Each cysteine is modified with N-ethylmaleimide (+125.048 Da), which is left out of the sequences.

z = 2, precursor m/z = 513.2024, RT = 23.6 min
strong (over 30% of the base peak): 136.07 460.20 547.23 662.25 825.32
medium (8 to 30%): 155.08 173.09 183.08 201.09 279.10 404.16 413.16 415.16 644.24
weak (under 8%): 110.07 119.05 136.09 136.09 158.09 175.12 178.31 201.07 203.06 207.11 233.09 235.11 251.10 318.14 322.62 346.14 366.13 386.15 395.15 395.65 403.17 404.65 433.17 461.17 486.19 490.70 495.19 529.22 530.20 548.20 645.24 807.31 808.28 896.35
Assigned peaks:
| m/z | ion |
|---|---|
| 175.12 | y1 |
| 403.17 | y2 |
| 460.20 | y3 |
| 547.23 | y4 |
| 662.25 | y5 |
| 825.32 | y6 |
| 413.16 | y6^2+ |
| 896.35 | y7 |
| 201.09 | b2 |
| 158.09 | y1-17 |
| 386.15 | y2-17 |
| 529.22 | y4-18 |
| 530.20 | y4-17 |
| 644.24 | y5-18 |
| 322.62 | y5-18^2+ |
| 807.31 | y6-18 |
| 404.16 | y6-18^2+ |
| 404.65 | y6-17^2+ |
| 183.08 | b2-18 |
| 346.14 | b3-18 |
| 461.17 | b4-18 |
| 548.20 | b5-18 |
| 173.09 | a2 |
| 203.06 | DS internal |
| 207.11 | AY-28 internal |
| 235.11 | AY internal |
| 251.10 | YD-28 internal |
| 279.10 | YD internal |
| 366.13 | YDS internal |
| 136.07 | imm(Y) |
First choice: EAYDSGCR, probability 0.99
Precursor error: -1.7 ppm
Intensity explained: 91%
Bond coverage: 7 of 7
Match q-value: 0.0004
Neutral mass: 1024.390 Da
Order taken from the database: none

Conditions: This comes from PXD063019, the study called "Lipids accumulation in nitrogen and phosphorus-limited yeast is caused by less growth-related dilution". The study covers Yarrowia lipolytica and Rhodotorula toruloides. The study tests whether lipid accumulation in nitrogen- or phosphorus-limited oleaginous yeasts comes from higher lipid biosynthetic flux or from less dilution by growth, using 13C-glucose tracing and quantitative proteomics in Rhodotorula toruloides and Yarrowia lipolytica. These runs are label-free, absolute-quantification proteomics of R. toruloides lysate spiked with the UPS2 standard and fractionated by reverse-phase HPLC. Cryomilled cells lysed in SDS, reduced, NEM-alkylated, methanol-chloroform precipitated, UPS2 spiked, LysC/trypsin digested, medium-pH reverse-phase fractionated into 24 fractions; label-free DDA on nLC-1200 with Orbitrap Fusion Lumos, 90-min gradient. Sample details: strain: IFO0880; material: cells; method: label-free data-dependent acquisition, Orbitrap Fusion Lumos. Protease: trypsin. Fragmentation mode: HCD.